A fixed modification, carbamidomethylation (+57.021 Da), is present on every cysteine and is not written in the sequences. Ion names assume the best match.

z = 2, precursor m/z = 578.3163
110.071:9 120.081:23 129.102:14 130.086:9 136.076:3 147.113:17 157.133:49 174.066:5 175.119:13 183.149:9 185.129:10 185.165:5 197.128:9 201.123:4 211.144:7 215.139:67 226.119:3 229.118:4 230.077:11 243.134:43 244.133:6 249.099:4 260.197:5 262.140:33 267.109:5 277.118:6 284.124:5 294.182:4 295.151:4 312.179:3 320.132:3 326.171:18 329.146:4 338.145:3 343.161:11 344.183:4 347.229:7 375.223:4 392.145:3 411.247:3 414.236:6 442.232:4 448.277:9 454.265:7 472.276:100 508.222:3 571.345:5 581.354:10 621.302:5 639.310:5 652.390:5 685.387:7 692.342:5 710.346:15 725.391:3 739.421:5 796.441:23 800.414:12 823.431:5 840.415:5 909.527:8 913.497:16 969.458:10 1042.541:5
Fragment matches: 147.113 y1 +K, 262.140 y2 +D, 375.223 y3 +I, 472.276 y4 +P, 571.345 y5 +V, 685.387 y6 +N, 800.414 y7 +D, 913.497 y8 +L, 1042.541 y9 +E, 243.134 b2 +IE, 129.102 y1-H2O, 130.086 y1-NH3, 454.265 y4-H2O, 215.139 a2, 183.149 internal PI-CO, 197.128 internal VP, 201.123 internal LD-CO, 211.144 internal PI, 229.118 internal LD, 230.077 internal DN, 326.171 internal PID, 329.146 internal DNV, 343.161 internal LDN, 442.232 internal LDNV
Best candidate: IELDNVPIDK (medium, 65%); else IELDNVPLDK (very low, 30%)
Observed mass: 1154.618 Da

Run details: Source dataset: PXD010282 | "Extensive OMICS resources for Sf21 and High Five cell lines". Organisms in this study: Spodoptera frugiperda and Trichoplusia ni. Recorded for this sample: strain: Sf21; material: cells; extract: tryptic peptides, high pH reversed-phase prefractionated; method: MaxQuant Andromeda peak list, HCD FTMS. The proteins underwent trypsin digestion. Peaks come from MaxQuant's processed lists, in which most multiply charged fragments are given as 1+.